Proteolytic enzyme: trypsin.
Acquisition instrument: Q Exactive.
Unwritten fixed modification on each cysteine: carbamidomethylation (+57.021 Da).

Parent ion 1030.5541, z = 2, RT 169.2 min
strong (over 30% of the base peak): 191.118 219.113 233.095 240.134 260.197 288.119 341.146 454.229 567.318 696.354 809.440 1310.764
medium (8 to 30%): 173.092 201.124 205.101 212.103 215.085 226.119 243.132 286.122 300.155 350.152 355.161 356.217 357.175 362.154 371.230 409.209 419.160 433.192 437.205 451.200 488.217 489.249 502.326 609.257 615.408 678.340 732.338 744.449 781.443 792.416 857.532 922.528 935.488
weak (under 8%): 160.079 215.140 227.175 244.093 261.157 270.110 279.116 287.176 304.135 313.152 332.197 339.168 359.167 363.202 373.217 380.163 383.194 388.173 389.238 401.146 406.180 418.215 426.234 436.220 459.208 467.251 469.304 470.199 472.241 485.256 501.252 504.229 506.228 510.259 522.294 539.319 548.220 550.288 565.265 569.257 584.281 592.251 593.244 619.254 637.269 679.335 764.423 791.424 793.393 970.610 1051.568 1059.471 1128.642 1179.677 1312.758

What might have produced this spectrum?
#1 AFMTADLPNELIELLEKI (very strong, 99%)

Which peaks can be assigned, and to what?
1310.764 is y11; 454.229 is int LPNE; 219.113 is b2; 191.118 is a2; 341.146 is int PNE; 696.354 is int PNELIE; 288.119 is int TAD; 567.318 is int PNELI; 260.197 is y2; 419.160 is int MTAD; 744.449 is y6; 451.200 is b4; 615.408 is y5; 356.217 is int ELI; 362.154 is int FMT-H2O; 357.175 is int NEL; 502.326 is y4; 433.192 is b4-H2O; 857.532 is y7; 286.122 is int MTA-H2O; 371.230 is y3-H2O; 350.152 is b3; 300.155 is int ADL; 732.338 is b7-H2O; 380.163 is int FMT; 504.229 is b5-H2O; 619.254 is b6-H2O; 469.304 is int LIEL; 389.238 is y3; 970.610 is y8; 637.269 is b6; 339.168 is int NEL-H2O; 270.110 is int TAD-H2O; 304.135 is int MTA

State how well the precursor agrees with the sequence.
Theory gives m/z 1030.5528; the error is then +1.2 ppm.